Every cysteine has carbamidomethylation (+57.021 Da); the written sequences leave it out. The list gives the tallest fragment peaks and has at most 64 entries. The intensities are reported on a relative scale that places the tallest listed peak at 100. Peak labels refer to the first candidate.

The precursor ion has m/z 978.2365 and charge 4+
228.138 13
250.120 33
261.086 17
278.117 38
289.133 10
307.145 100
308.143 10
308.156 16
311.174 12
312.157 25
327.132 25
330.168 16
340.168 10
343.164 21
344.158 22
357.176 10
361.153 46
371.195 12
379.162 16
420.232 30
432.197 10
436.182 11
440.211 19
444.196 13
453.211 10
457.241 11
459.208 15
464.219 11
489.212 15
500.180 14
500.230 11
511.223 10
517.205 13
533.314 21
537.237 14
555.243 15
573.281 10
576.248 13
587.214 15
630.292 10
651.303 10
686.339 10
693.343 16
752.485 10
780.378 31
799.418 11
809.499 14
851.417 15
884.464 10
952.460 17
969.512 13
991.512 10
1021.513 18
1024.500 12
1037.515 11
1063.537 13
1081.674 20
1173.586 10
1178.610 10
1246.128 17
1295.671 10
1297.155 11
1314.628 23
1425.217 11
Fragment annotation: 307.145 y2 +CK, 420.232 y3 +I, 533.314 y4 +L, 693.343 y5 +C, 780.378 y6 +S, 851.417 y7 +A, 952.460 y8 +T, 1314.628 y12, 1246.128 y22 2+, 1295.671 y23 2+ +V, 278.117 b2 +NY, 379.162 b3 +T, 289.133 y2-H2O, 1173.586 y20-NH3 2+, 261.086 b2-NH3, 361.153 b3-H2O, 489.212 b4-H2O, 250.120 a2, 228.138 internal-NI, 312.157 internal-IDT-H2O, 330.168 internal-IDT, 343.164 internal-NID, 344.158 internal-TQN, 357.176 internal-EQV, 371.195 internal-LEQ, 432.197 internal-ASCL, 457.241 internal-TQNI, 459.208 internal-DTLE
Best match: NYTQNIDTLEQVAGIQRIIQCHGSFATASCLICK, probability 0.90
Modified residues: only the fixed ones | Chemical formula: C166H269N49O54S3 | Precursor mass error: +5.0 ppm | Intensity explained: 58% | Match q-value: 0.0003 | Organism: Homo sapiens | Measured neutral mass: 3908.917 Da | Residues whose order the peaks leave open: N1-Y2, Q4-Q11, A13-H22, G23-A26, C33-K34

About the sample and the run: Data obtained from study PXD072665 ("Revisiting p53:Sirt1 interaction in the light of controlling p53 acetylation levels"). Origin (species): Homo sapiens. Recorded for this sample: material: recombinant Sirt1; treatment: DSBU cross-linking; extract: AspN and trypsin digest. Enzyme used for proteolysis: trypsin.